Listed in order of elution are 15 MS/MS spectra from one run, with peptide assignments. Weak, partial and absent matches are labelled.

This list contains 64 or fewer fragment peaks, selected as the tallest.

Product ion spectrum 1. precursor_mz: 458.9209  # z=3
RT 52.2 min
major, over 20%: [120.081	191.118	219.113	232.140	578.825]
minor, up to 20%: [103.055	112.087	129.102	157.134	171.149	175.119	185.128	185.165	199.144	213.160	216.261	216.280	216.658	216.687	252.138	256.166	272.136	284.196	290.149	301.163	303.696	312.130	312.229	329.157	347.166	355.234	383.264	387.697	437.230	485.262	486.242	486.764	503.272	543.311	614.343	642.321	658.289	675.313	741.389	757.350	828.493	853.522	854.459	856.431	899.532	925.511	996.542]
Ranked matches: {"FAALVVVGDRN[Deamidated]GR": "high, 99%"}
Peak labels:
  175.119 y1
  232.140 y2
  347.166 y3
  503.272 y4
  252.138 y4²⁺
  675.313 y6
  387.697 y7²⁺
  437.230 y8²⁺
  486.764 y9²⁺
  543.311 y10²⁺
  578.825 y11²⁺
  614.343 y12²⁺
  219.113 b2
  290.149 b3
  486.242 y4-NH3
  658.289 y6-NH3
  329.157 y6-H2O²⁺
  856.431 y8-NH3
  272.136 b3-H2O
  191.118 a2
  157.134 internal-AL-CO
  171.149 internal-VV-CO
  185.128 internal-AL
  185.165 internal-LV-CO
  199.144 internal-VV
  213.160 internal-LV
  256.166 internal-AAL
  284.196 internal-ALV
  312.229 internal-LVV
  355.234 internal-AALV
  383.264 internal-ALVV
  112.087 immonium R-NH3
  120.081 immonium F

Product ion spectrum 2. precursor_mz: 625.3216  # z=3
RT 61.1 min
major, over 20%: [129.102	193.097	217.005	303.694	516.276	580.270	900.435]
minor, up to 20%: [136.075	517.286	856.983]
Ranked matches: {"KSTQAIKPYFQYDQR with an M+1 precursor": "very low, 30%", "KSTQAIKPYFQYDQ[Deamidated]R": "very low, 10%", "KSTQAIKPYFQ[Deamidated]YDQR": "very low, 10%"}
Peak labels (first sequence):
  516.276 b5
  136.075 immonium Y

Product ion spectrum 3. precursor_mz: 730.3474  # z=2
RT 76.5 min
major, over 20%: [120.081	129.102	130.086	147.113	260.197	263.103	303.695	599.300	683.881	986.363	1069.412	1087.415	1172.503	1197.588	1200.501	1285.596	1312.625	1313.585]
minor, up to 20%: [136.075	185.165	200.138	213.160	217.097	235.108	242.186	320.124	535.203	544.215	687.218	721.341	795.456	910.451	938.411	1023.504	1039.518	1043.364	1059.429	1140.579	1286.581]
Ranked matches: {"FDGTEDAVETIIK + a sodium ion in place of a proton (+21.982 Da) (site open)": "fairly high, 90%"}
Peak labels:
  147.113 y1
  260.197 y2
  1039.518 y9
  1140.579 y10
  1197.588 y11
  599.300 y11²⁺
  1312.625 y12
  263.103 b2
  320.124 b3
  687.218 b6
  986.363 b9
  1087.415 b10
  1200.501 b11
  1313.585 b12
  129.102 y1-H2O
  130.086 y1-NH3
  242.186 y2-H2O
  1069.412 b10-H2O
  235.108 a2
  1059.429 a10
  1172.503 a11
  1285.596 a12
  721.341 p-H2O²⁺
  120.081 immonium F

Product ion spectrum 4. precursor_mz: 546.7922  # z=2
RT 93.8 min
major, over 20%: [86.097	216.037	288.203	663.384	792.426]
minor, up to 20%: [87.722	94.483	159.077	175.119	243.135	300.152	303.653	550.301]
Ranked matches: {"DAIEIFDIR with an M+1 precursor": "high, 99%"}
Peak labels:
  175.119 y1
  288.203 y2
  550.301 y4
  663.384 y5
  792.426 y6
  300.152 b3
  159.077 a2
  243.135 internal-IE
  86.097 immonium L/I

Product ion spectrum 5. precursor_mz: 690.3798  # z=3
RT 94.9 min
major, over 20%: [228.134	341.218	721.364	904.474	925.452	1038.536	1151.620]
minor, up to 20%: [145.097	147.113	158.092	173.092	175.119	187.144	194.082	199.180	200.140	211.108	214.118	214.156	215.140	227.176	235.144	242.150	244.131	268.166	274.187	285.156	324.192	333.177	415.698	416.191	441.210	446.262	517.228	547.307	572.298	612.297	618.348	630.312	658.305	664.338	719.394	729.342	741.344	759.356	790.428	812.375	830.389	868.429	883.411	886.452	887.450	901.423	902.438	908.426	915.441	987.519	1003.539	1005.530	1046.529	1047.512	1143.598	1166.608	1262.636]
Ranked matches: unknown

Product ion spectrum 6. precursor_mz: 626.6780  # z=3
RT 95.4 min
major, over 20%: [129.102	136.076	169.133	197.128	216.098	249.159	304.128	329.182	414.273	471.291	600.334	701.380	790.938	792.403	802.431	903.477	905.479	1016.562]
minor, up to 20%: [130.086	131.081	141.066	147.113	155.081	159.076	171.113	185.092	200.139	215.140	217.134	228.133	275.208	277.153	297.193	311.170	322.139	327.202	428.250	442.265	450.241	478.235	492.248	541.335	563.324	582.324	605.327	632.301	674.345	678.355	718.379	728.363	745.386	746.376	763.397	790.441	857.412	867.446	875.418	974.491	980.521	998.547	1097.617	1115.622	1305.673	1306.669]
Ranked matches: {"GTYITNLVLTTTQ[Deamidated]GPGIK": "high, 99%"}
Peak labels:
  147.113 y1
  414.273 y4
  471.291 y5
  600.334 y6
  701.380 y7
  802.431 y8
  903.477 y9
  1016.562 y10
  1115.622 y11
  159.076 b2
  322.139 b3
  763.397 b7
  129.102 y1-H2O
  130.086 y1-NH3
  998.547 y10-H2O
  1097.617 y11-H2O
  141.066 b2-H2O
  304.128 b3-H2O
  632.301 b6-H2O
  745.386 b7-H2O
  746.376 b7-NH3
  131.081 a2
  155.081 internal-GP
  171.113 internal-GI
  197.128 internal-IT-H2O
  200.139 internal-NL-CO
  215.140 internal-IT
  216.098 internal-TN
  228.133 internal-NL
  249.159 internal-YI-CO
  277.153 internal-YI
  311.170 internal-ITN-H2O
  327.202 internal-NLV
  329.182 internal-ITN
  428.250 internal-TNLV
  442.265 internal-ITNL
  492.248 internal-YITN
  136.076 immonium Y

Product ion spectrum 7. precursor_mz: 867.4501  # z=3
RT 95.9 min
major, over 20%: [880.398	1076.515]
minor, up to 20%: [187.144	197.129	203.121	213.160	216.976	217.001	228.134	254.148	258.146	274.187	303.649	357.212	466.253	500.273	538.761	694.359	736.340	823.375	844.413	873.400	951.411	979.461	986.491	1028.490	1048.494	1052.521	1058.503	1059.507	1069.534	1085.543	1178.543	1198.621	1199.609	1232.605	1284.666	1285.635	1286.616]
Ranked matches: {"SGLVE[Methyl]SGDNIVIVAGVPVGSGGTNTMR": "fairly high, 85%"}
Peak labels:
  736.340 y7
  823.375 y8
  880.398 y9
  979.461 y10
  1076.515 y11
  538.761 y11²⁺
  1232.605 y13
  258.146 b3
  357.212 b4
  500.273 b5
  873.400 b9
  986.491 b10
  1085.543 b11
  1198.621 b12
  1058.503 y11-H2O
  1059.507 y11-NH3
  1285.635 y14-H2O
  1286.616 y14-NH3
  197.129 internal-VP
  213.160 internal-LV
  228.134 internal-NI
  254.148 internal-GVP

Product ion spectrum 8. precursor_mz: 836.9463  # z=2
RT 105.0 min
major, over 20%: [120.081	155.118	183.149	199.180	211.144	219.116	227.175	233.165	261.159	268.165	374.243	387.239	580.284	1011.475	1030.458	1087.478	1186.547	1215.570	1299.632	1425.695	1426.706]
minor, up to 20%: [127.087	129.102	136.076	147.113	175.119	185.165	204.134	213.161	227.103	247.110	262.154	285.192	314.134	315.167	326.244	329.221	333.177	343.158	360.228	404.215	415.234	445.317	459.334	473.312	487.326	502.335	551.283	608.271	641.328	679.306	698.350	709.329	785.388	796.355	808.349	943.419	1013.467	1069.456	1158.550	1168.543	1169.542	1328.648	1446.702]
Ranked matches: {"ILFIVGSFSEGSFNR": "fairly high, 90%"}
Peak labels:
  175.119 y1
  580.284 y5
  709.329 y6
  796.355 y7
  943.419 y8
  1030.458 y9
  1087.478 y10
  1186.547 y11
  1299.632 y12
  1446.702 y13
  227.175 b2
  374.243 b3
  487.326 b4
  1168.543 y11-H2O
  199.180 a2
  459.334 a4
  185.165 internal-IV-CO
  213.161 internal-IV
  233.165 internal-LF-CO
  261.159 internal-LF
  360.228 internal-FIV
  473.312 internal-LFIV
  120.081 immonium F
  1169.542 y11-H2O M+1

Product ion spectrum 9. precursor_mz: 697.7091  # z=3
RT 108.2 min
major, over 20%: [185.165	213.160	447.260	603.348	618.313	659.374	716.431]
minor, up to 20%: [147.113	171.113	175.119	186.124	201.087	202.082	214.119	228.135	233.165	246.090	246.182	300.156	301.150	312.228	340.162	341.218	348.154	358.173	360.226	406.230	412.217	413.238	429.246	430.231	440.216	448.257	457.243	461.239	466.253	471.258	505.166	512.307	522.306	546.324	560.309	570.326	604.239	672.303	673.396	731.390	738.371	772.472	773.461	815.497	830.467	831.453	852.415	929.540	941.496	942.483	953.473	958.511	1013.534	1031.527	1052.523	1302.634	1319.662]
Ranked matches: {"VLVAEFIN[Deamidated]GSMNVIGVSNVK": "fairly high, 90%"}
Peak labels:
  147.113 y1
  246.182 y2
  360.226 y3
  447.260 y4
  546.324 y5
  603.348 y6
  716.431 y7
  815.497 y8
  929.540 y9
  1319.662 y13
  213.160 b2
  312.228 b3
  512.307 b5
  659.374 b6
  429.246 y4-H2O
  430.231 y4-NH3
  1302.634 y13-NH3
  1013.534 b10-H2O
  185.165 a2
  171.113 internal-VA
  186.124 internal-NV-CO
  201.087 internal-AE
  202.082 internal-SN
  214.119 internal-NV
  246.090 internal-MN
  300.156 internal-VAE
  301.150 internal-VSN
  348.154 internal-AEF
  358.173 internal-GVSN
  413.238 internal-LVAE
  461.239 internal-AEFI

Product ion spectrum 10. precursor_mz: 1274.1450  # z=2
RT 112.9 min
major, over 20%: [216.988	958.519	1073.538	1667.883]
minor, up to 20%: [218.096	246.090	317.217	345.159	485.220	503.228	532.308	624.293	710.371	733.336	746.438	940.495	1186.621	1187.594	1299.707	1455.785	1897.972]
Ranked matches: {"NMVGTFTQPDGVLIDPDTLNTLGK with an M+1 precursor": "fairly high, 95%"}
Peak labels:
  317.217 y3
  532.308 y5
  746.438 y7
  958.519 y9
  1073.538 y10
  1186.621 y11
  1299.707 y12
  1455.785 y14
  1667.883 y16
  246.090 b2
  345.159 b3
  503.228 b5
  940.495 y9-H2O
  485.220 b5-H2O
  733.336 b7-H2O
  218.096 a2

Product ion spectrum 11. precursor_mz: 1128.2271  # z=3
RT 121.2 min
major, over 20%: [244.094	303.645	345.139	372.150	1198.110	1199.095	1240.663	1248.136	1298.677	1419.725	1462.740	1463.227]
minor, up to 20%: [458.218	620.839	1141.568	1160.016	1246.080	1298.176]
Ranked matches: no reliable match

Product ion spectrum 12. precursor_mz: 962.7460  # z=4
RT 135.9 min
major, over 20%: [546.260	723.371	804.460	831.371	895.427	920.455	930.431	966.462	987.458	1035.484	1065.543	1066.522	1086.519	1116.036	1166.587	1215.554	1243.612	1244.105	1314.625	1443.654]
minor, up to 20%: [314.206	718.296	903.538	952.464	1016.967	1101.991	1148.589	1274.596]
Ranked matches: {"SILLSM[Oxidation]GQTVDIIDTN[Deamidated]IKEGDVVQIIDGAFVGQEGR": "very low, 30%", "SILLSM[Oxidation]GQTVDIIDTNIKEGDVVQIIDGAFVGQEGR with an M+1 precursor": "very low, 15%", "SILLSM[Oxidation]GQ[Deamidated]TVDIIDTNIKEGDVVQIIDGAFVGQEGR": "very low, 5%", "SILLSM[Oxidation]GQTVDIIDTNIKEGDVVQ[Deamidated]IIDGAFVGQEGR": "very low, 5%"}
Peak labels (first sequence):
  546.260 y5
  920.455 y9
  1035.484 y10
  314.206 b3

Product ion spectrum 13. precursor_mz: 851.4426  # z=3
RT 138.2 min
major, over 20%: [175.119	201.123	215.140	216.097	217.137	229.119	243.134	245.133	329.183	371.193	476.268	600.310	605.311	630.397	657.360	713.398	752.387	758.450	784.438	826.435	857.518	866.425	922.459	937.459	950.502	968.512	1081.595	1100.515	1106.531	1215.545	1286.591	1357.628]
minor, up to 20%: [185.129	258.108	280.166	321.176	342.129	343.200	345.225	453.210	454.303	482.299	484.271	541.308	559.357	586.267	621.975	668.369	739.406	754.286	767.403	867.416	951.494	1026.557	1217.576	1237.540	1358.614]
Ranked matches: {"MLLNQIAPSILAADYANFESELK with an M+1 precursor": "high, 99%"}
Peak labels:
  476.268 y4
  605.311 y5
  752.387 y6
  866.425 y7
  937.459 y8
  1100.515 y9
  1215.545 y10
  1286.591 y11
  1357.628 y12
  245.133 b2
  600.310 b5
  713.398 b6
  784.438 b7
  968.512 b9
  1081.595 b10
  767.403 b7-NH3
  950.502 b9-H2O
  951.494 b9-NH3
  217.137 a2
  185.129 internal-IA
  201.123 internal-SI
  215.140 internal-EL-CO
  243.134 internal-EL
  258.108 internal-AAD
  371.193 internal-LAAD

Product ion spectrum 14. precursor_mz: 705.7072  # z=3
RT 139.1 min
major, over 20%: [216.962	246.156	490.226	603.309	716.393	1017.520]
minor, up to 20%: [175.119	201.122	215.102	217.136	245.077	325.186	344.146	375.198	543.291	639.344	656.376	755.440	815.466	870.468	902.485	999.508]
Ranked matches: {"PLNFALVDEVDSVLIDEAR": "high, 99%"}
Peak labels:
  175.119 y1
  246.156 y2
  375.198 y3
  490.226 y4
  603.309 y5
  716.393 y6
  815.466 y7
  902.485 y8
  1017.520 y9
  325.186 b3
  543.291 b5
  656.376 b6
  755.440 b7
  870.468 b8
  999.508 b9
  639.344 b6-NH3
  215.102 internal-VD
  245.077 internal-DE
  344.146 internal-VDE

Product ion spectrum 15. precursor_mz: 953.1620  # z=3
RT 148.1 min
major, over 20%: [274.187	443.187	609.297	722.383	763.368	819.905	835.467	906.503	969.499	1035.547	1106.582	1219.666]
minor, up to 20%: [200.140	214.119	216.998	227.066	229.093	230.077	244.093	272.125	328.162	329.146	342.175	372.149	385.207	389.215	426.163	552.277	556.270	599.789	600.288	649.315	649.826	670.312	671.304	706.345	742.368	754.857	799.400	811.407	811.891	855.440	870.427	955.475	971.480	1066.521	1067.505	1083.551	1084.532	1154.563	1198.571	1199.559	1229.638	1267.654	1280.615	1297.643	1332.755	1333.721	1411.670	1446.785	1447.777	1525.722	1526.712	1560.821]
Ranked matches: no reliable match

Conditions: Taxonomy: Streptococcus mutans serotype C. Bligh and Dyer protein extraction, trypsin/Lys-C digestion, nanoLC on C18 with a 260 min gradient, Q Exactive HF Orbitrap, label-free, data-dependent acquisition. Sample details: material: cytoplasmic membrane; medium: Terleckyj defined medium; genotype: sfp deletion. Digestion enzyme: trypsin. The instrument in this experiment was Q Exactive HF.